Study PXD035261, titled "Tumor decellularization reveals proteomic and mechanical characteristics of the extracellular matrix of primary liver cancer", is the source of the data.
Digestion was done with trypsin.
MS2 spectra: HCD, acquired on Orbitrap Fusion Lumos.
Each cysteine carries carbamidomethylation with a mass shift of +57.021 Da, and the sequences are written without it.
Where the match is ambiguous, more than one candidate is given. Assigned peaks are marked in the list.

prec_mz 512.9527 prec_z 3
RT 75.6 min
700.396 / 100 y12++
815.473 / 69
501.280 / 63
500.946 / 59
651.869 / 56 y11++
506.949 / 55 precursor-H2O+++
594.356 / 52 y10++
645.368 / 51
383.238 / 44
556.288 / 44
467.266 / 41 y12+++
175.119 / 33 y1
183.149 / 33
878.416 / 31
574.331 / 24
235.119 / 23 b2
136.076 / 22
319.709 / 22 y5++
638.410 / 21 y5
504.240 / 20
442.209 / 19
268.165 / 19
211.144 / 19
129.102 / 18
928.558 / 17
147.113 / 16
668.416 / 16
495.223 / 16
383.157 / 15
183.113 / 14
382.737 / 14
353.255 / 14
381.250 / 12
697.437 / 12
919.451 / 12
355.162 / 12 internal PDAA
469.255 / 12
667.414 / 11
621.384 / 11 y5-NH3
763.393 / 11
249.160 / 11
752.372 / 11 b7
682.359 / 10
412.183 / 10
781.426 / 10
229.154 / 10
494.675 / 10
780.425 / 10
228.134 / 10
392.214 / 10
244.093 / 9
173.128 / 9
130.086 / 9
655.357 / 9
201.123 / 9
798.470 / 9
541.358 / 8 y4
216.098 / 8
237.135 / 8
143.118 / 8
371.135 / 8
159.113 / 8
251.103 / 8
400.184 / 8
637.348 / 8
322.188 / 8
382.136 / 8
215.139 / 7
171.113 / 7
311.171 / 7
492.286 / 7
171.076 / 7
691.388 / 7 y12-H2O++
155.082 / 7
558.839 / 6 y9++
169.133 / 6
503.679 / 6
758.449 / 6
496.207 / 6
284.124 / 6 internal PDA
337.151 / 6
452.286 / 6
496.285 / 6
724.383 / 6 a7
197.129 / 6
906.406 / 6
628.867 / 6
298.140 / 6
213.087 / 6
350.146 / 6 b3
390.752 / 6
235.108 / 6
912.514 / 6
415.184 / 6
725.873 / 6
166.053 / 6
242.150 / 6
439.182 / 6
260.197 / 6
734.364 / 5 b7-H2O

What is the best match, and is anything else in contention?
HPDAALFFPPLRR (near certain, 99%)